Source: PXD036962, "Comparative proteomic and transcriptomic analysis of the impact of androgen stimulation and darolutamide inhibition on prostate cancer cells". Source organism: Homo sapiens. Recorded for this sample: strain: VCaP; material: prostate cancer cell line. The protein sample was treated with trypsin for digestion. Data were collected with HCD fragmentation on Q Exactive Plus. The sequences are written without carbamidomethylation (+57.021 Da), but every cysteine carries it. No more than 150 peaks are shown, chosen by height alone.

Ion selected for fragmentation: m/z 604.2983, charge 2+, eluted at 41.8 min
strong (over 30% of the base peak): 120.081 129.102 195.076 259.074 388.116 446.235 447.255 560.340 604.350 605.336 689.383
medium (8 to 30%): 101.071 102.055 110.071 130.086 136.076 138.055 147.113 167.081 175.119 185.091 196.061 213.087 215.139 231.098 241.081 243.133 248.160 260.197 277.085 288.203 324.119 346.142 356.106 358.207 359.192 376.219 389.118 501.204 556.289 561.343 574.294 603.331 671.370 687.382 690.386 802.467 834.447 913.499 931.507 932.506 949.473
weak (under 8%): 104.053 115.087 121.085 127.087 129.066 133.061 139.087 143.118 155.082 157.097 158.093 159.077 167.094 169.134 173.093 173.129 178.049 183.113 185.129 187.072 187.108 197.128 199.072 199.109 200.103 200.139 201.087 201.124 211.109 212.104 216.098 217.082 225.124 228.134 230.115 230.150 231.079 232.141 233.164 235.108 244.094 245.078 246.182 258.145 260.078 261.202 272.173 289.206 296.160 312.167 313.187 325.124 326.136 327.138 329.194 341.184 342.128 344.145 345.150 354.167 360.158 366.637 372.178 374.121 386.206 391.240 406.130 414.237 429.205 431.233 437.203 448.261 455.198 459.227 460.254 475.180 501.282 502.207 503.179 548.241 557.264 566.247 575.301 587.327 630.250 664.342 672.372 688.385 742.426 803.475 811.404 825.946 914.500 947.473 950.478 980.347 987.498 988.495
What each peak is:
mz,ion
147.113,y1
248.160,y2
376.219,y3
447.255,y4
560.340,y5
689.383,y6
802.467,y7
931.507,y8
277.085,b2
406.130,b3
129.102,y1-18
130.086,y1-17
230.150,y2-18
358.207,y3-18
359.192,y3-17
671.370,y6-18
913.499,y8-18
213.087,b2-64
259.074,b2-18
342.128,b3-64
388.116,b3-18
501.204,b4-18
102.055,a1
313.187,LAQ internal
354.167,ELE-18 internal
372.178,ELE internal
414.237,LAQT internal
101.071,immonium Q
104.053,immonium M
260.078,b2-18+i
389.118,b3-18+i
448.261,y4+i
502.207,b4-18+i
561.343,y5+i
672.372,y6-18+i
690.386,y6+i
803.475,y7+i
914.500,y8-18+i
932.506,y8+i
ID: EM[Oxidation]ELELAQTK
Confidence in the match: 0.99
Other candidates: nothing close
Mods: oxidation on M2; Molecular formula: C50H86N12O20S; Calculated monoisotopic mass: 1206.5802 Da; Precursor error: +1.5 ppm; Intensity explained: 41%; Neutral mass: 1206.582 Da; Order not shown by the fragments: E1-M2
Looks chimeric with: EEDFIQPSSR (2+, m/z 604.28): y1 175.119, b3 374.121, y4 446.235, y5 574.294, y6 687.382, y7 834.447, y8 949.473